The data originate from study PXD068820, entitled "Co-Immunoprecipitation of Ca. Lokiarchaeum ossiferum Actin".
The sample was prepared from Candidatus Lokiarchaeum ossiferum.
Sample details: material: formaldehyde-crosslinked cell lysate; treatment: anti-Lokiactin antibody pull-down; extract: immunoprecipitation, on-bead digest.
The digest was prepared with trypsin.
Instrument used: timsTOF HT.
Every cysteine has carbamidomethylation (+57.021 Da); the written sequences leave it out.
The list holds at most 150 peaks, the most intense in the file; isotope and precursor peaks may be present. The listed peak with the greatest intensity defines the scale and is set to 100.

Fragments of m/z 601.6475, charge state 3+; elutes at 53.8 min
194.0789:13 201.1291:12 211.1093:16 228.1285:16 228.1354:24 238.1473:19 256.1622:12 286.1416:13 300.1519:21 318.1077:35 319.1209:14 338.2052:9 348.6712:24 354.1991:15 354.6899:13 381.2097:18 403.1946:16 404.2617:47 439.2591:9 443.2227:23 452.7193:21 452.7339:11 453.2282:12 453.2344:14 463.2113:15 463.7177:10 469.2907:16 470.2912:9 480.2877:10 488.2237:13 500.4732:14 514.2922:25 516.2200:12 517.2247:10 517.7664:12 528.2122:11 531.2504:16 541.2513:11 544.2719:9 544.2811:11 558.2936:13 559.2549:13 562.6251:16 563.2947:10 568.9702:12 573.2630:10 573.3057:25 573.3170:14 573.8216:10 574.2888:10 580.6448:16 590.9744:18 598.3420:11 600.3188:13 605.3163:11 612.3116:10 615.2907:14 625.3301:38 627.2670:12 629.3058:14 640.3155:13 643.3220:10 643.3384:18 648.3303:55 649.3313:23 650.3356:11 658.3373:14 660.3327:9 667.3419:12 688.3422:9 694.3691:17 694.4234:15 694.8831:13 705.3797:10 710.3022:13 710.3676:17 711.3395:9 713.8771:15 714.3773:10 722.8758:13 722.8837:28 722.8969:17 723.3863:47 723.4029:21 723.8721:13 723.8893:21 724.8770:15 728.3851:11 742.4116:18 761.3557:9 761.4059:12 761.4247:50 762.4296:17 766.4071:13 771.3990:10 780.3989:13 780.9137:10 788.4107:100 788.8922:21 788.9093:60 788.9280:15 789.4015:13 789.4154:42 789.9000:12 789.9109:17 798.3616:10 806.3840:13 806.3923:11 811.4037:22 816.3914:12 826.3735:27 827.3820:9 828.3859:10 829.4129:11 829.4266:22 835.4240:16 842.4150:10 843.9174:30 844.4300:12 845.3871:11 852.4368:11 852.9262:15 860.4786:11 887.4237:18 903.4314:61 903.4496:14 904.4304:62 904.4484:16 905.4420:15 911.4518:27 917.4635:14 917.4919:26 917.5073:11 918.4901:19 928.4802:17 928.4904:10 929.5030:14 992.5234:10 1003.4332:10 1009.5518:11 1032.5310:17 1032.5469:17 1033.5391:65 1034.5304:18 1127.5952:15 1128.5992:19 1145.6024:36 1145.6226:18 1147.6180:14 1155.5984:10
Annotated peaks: b2-NH3 (211.1093), b2 (228.1354), LDG internal (286.1416), y6^2+ (381.2097), y3 (404.2617), b5-NH3 (528.2122), y10^2+ (573.3170), y10^2+ 13C (573.8216), b6-H2O (640.3155), y5 (648.3303), y5 13C (649.3313), y5 13C2 (650.3356), y12^2+ (694.3691), y13-H2O^2+ (713.8771), y13-H2O^2+ 13C (714.3773), y13^2+ (722.8837), y13^2+ 13C (723.3863), y13^2+ 13C2 (723.8893), y6 (761.4059), b7 (771.3990), y14^2+ (788.4107), y14^2+ 13C (788.9093), y14^2+ 13C2 (789.4154), y14^2+ 13C3 (789.9109), y15-NH3^2+ (843.9174), y15^2+ (852.4368), y7 (860.4786), y8 (917.4919), y8 13C (918.4901), y9 (1032.5310), y10-H2O (1127.5952), y10-NH3 (1128.5992), y10 (1145.6226), b11 (1155.5984)
Assignment: VQMGEILDGVIDETRK
Chance of being right: 0.99
Elemental formula: C76H131N21O27S
Theoretical neutral mass: 1801.9244 Da
Mass error: -2.1 ppm
Bond coverage: 11 of 15
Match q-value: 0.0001
Protein: Myo-inositol-1-phosphate synthase GAPDH-like domain-containing protein (NEF87_000715, A0ABY6HLP1)
Protein's organism: Candidatus Lokiarchaeum
Order not shown by the fragments: E5-I6, D12-E13, T14-K16